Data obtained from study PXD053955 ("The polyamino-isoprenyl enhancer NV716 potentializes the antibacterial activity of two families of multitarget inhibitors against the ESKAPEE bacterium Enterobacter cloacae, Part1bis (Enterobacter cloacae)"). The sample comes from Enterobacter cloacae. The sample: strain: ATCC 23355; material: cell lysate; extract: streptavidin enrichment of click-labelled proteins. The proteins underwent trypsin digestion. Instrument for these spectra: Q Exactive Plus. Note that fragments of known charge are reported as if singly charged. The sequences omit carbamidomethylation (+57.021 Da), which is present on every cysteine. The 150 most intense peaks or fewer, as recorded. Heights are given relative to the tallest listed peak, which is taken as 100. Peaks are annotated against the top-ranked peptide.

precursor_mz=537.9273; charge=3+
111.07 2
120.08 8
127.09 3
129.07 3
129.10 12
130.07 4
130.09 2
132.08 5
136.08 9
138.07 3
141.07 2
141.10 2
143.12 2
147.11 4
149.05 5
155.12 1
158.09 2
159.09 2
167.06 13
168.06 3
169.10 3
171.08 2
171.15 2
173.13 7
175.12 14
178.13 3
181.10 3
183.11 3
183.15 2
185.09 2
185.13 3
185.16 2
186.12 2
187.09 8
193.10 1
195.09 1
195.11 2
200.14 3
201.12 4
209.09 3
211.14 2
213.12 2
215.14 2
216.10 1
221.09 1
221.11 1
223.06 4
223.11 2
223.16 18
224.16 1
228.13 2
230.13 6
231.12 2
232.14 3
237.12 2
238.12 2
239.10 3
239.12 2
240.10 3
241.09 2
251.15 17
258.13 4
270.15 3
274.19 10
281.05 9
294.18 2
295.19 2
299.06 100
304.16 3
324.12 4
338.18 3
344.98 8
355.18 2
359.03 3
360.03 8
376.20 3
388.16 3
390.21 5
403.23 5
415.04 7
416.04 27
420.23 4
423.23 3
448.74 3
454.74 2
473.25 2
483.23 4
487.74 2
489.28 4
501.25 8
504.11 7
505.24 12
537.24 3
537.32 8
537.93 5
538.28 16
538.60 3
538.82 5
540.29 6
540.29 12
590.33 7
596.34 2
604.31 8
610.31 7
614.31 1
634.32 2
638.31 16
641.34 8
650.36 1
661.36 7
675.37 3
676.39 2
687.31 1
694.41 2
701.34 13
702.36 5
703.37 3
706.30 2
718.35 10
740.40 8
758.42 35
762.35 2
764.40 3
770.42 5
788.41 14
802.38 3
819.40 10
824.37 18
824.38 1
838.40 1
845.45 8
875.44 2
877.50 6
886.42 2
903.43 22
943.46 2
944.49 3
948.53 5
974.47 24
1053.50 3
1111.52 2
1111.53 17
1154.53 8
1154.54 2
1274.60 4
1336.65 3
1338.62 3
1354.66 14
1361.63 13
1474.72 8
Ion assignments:
120.08  imm F
136.08  imm Y
158.09  y1-NH3
175.12  y1
223.16  a2
224.16  a2+i
251.15  b2
274.19  y2
338.18  b3
355.18  b6^2
388.16  internal SYH
403.23  y3
473.25  a4
483.23  b4-H2O
487.74  y8^2
501.25  b4
537.93  precursor^3
540.29  y4
610.31  a5
638.31  b5
641.34  y5
788.41  y6
824.37  b7
886.42  y7-NH3
903.43  y7
974.47  y8
1111.53  y9
1274.60  y10
1361.63  y11
1474.72  y12
What it could be:
1. HLSYHADFTHEVR (0.99)
Modified residues: none
Theoretical neutral mass: 1610.7590 Da
Precursor error: +0.7 ppm
Bond coverage: 12 of 12
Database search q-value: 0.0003
Protein match: DEAD/DEAH box helicase family protein (HWQ14_10605, A0A7H8UE78)
Position in protein: 771-783